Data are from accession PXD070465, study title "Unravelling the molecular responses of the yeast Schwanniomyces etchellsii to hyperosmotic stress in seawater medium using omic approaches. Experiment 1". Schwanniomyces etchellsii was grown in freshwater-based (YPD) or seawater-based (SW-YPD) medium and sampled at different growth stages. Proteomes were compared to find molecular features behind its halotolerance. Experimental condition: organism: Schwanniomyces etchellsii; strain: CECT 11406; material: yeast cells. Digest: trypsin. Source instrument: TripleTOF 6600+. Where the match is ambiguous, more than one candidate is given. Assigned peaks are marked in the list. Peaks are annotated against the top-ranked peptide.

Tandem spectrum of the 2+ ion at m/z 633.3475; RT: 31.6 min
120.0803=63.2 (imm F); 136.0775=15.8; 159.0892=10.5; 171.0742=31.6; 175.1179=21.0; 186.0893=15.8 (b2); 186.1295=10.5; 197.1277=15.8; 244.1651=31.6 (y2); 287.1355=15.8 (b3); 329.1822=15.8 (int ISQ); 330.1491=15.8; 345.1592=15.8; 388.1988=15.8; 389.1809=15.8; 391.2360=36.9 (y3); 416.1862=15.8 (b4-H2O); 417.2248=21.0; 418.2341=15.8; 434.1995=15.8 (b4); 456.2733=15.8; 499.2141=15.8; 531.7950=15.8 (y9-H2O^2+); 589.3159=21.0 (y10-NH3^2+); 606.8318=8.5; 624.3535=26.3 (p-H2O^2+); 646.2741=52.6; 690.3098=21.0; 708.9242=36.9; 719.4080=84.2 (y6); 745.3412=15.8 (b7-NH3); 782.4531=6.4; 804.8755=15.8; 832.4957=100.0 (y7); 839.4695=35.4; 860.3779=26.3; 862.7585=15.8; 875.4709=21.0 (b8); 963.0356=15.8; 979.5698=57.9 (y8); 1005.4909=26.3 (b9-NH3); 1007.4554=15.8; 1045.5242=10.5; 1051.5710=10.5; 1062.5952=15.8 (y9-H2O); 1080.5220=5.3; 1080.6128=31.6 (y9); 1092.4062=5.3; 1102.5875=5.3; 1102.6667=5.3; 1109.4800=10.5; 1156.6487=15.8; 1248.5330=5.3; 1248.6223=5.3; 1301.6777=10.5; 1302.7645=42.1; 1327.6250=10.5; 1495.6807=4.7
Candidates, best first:
* ANTFISQLFPK 99%
Chemical formula: C60H92N14O16
Intensity explained: 50%
Bond coverage: 6 of 10
Order not fixed by the main ion series: A1-N2, S6-L8, P10-K11